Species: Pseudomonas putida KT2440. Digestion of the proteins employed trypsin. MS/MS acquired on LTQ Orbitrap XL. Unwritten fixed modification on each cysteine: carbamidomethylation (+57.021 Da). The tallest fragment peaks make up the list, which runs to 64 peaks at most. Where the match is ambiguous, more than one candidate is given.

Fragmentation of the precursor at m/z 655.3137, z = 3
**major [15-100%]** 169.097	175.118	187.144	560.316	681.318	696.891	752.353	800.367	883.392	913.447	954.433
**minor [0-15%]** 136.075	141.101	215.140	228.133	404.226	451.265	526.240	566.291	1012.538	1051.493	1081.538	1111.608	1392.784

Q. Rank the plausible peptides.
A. LWNRDDLPAMADDYLR (98%)

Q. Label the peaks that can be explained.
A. 175.12 y1, 451.27 y3, 566.29 y4, 681.32 y5, 752.35 y6, 883.39 y7, 954.43 y8, 1051.49 y9, 526.24 y9^2, 800.37 b6, 913.45 b7, 1081.54 b9, 141.10 int(PA-CO), 169.10 int(PA), 136.08 immonium Y

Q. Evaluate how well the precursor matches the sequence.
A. Expected m/z 655.3159; deviation -3.3 ppm.

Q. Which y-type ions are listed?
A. y1, y3, y4, y5, y6, y7, y8 and y9.